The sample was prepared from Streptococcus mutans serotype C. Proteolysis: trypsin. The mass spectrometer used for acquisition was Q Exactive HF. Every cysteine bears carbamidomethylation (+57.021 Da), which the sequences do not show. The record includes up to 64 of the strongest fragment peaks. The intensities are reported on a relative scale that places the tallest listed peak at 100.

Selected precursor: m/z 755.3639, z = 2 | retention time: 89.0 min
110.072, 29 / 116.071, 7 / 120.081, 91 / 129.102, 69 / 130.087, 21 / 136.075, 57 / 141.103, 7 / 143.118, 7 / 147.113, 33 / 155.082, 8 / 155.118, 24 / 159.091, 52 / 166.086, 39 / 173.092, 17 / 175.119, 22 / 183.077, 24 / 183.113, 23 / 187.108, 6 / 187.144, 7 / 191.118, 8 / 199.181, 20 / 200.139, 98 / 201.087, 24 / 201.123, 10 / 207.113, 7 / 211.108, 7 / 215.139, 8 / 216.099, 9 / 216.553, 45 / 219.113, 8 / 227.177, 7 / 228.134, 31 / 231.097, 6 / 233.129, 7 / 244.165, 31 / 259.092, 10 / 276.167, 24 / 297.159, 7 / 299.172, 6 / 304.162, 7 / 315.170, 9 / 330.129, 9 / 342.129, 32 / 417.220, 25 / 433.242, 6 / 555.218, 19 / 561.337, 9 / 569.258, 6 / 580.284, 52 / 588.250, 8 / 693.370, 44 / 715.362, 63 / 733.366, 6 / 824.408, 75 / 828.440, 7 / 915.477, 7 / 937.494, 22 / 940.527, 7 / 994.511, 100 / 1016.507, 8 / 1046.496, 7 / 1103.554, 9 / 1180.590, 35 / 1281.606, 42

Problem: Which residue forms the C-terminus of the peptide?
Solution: R = arginine.

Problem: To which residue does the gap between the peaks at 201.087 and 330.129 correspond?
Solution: Delta = 129.042; match: glutamate (E) (residue mass 129.043).

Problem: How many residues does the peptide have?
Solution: A total of 13 residues.

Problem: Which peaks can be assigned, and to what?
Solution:
175.119,y1
417.220,y4
580.284,y5
693.370,y6
824.408,y7
937.494,y8
994.511,y9
1180.590,y10
201.087,b2
330.129,b3
183.077,b2-H2O
555.218,b5-H2O
173.092,a2
136.075,immonium Y
159.091,immonium W

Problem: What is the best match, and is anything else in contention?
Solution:
#1 EAEWGLMLYGNAR (high, 99%)

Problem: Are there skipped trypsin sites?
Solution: None.

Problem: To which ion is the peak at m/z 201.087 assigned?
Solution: At m/z 201.087 the ion is b2, which denotes the first 2 residues (EA), charge 1+.